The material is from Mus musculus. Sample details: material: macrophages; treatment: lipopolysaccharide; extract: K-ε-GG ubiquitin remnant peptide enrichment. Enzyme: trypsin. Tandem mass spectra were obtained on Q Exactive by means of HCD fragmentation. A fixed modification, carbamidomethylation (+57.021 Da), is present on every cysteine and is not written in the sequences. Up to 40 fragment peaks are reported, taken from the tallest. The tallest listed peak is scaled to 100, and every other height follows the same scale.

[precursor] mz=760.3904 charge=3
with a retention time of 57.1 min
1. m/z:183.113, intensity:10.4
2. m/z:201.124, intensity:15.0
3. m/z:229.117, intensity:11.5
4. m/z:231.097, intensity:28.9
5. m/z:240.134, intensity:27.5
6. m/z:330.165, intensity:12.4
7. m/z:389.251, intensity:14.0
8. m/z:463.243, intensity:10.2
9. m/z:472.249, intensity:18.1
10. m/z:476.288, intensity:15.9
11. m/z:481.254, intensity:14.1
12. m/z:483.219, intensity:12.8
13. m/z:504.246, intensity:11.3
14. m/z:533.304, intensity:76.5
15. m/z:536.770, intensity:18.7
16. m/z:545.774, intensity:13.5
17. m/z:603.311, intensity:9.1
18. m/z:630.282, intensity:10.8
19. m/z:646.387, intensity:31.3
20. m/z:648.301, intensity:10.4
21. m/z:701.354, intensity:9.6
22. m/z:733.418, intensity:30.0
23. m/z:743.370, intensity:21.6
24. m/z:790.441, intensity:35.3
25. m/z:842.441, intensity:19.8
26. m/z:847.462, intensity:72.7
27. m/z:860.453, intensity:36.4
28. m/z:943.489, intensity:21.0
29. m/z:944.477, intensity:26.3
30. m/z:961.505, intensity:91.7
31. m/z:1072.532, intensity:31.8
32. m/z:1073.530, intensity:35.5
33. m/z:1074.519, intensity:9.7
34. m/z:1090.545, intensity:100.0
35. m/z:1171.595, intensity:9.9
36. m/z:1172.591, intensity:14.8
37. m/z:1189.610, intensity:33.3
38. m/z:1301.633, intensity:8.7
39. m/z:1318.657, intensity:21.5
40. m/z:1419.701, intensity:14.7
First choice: EKGADFLVTEVENGGSLGSK(+114.04)K (0.99)
Mods: a diglycine remnant of ubiquitin on K20
Elemental formula: C97H159N27O36
Precursor mass error: +2.3 ppm
Share of listed intensity explained: 96%
Protein match: Pyruvate kinase PKM (Pkm, P52480)
Residues: 187-207
Species: Mus musculus
Measured neutral mass: 2278.149 Da
Fragment ions:
183.113: internal VT-H2O
201.124: internal VT
229.117: internal EV
231.097: internal TE
240.134: b2-H2O
330.165: internal VTE
389.251: y2
472.249: b9-H2O++
476.288: y3
481.254: b9++
483.219: b5-H2O
533.304: y4
536.770: b10-H2O++
545.774: b10++
630.282: b6-H2O
646.387: y5
648.301: b6
701.354: y13-H2O++
733.418: y6
743.370: b7-H2O
790.441: y7
842.441: b8-H2O
847.462: y8
860.453: b8
943.489: b9-H2O
944.477: b9-NH3
961.505: b9
1072.532: b10-H2O
1073.530: b10-NH3
1090.545: b10
1171.595: b11-H2O
1172.591: b11-NH3
1189.610: b11
1301.633: b12-NH3
1318.657: b12
1419.701: y13